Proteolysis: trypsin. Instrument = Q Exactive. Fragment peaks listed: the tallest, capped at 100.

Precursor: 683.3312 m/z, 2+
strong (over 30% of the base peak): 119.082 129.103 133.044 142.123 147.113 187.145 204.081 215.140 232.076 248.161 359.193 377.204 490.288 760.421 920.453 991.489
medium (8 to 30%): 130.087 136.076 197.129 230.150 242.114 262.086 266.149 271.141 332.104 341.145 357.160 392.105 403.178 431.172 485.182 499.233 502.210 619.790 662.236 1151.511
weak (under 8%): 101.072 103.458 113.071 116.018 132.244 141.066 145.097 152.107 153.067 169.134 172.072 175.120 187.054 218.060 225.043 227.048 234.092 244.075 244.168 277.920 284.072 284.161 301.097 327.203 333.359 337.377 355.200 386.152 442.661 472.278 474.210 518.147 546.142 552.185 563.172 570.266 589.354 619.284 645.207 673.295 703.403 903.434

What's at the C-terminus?
Lysine, K.

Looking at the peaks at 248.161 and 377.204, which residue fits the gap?
The distance between the peaks is 129.043, which fits the residue mass of glutamate (E), 129.043.

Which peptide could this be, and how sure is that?
ITC(cam)AC(cam)GNVIETK, 0.99

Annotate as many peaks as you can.
y1-H2O = 129.103, y1-NH3 = 130.087, imm C(cam) = 133.044, y1 = 147.113, internal-GN = 172.072, a2 = 187.145, b2-H2O = 197.129, internal-C(cam)A-CO = 204.081, b2 = 215.140, internal-C(cam)G = 218.060, y2-H2O = 230.150, internal-C(cam)A = 232.076, internal-TC(cam)-CO = 234.092, internal-TC(cam)-H2O = 244.075, y2 = 248.161, internal-TC(cam) = 262.086, internal-GNV = 271.141, internal-NVI = 327.203, internal-C(cam)GN = 332.104, b3-H2O = 357.160, y3-H2O = 359.193, y3 = 377.204, internal-C(cam)AC(cam) = 392.105, internal-C(cam)GNV = 431.172, y4-H2O = 472.278, y4 = 490.288, y5 = 589.354, y6 = 703.403, y7 = 760.421, y8-NH3 = 903.434, y8 = 920.453, y9 = 991.489, y10 = 1151.511

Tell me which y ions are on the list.
y1, y2, y3, y4, y5, y6, y7, y8, y9 and y10.